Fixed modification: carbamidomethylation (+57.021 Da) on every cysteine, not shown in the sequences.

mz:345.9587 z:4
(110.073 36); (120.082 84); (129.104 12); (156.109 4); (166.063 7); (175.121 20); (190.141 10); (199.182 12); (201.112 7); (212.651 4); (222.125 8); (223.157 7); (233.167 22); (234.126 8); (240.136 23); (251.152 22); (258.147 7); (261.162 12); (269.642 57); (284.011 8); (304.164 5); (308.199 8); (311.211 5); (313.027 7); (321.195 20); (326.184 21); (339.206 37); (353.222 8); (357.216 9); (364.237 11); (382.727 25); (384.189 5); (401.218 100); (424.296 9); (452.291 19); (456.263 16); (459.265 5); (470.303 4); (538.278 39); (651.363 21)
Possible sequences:
  EKVLFLLHPER, very strong, 99%
Mods: none; Calculated monoisotopic mass: 1379.7925 Da; Matched intensity: 82%; Bond coverage: 9 of 10; From protein: Uncharacterized protein C6orf141 (C6orf141, Q5SZD1); Location: 87-97; Neutral mass: 1379.806 Da; Residues the ladder does not order: E1-K2
Assignments: imm H = 110.073 | imm F = 120.082 | y1 = 175.121 | y3 2+ = 201.112 | int LH-CO = 223.157 | int LF-CO = 233.167 | b2-H2O = 240.136 | int LH = 251.152 | b2 = 258.147 | int LF = 261.162 | y4 2+ = 269.642 | y2 = 304.164 | y5 2+ = 326.184 | b3-H2O = 339.206 | b3 = 357.216 | int LLH = 364.237 | y6 2+ = 382.727 | y3-NH3 = 384.189 | y3 = 401.218 | b4-H2O = 452.291 | y7 2+ = 456.263 | b4 = 470.303 | y4 = 538.278 | y5 = 651.363

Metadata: The sample comes from Homo sapiens. Digestion of the proteins employed trypsin. Fragmentation = HCD.